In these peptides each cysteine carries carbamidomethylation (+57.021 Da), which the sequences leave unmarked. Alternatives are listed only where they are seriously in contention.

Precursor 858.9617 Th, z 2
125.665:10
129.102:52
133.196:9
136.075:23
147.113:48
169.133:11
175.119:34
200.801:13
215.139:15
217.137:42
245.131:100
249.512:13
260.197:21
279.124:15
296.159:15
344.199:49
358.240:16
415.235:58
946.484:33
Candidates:
1. IMVAIDKSEAAQEALK (probable)
Monoisotopic mass: 1715.9128 Da
Error: -2.3 ppm
Bonds covered: 6 of 15
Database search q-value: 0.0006
Observed mass: 1715.909 Da
Peak labels: 129.10 y1-H2O | 147.11 y1 | 217.14 a2 | 245.13 b2 | 260.20 y2 | 344.20 b3 | 415.24 b4 | 946.48 y9

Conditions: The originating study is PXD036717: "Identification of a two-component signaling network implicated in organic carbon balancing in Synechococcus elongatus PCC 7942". The sample comes from Synechococcus elongatus PCC 7942 = FACHB-805. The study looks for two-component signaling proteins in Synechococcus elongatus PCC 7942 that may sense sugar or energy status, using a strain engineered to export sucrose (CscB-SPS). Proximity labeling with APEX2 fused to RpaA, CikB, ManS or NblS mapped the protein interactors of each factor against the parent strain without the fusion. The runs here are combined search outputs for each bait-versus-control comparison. Experimental condition: strain: PCC 7942; material: cells; genotype: sucrose export strain (CscB-SPS); extract: streptavidin-enriched biotinylated proteins; comparison: NblS-APEX2 bait versus parent strain without fusion. Digest: trypsin. MS used: Q Exactive. Charge deconvolution was applied to those fragments whose charge was readable.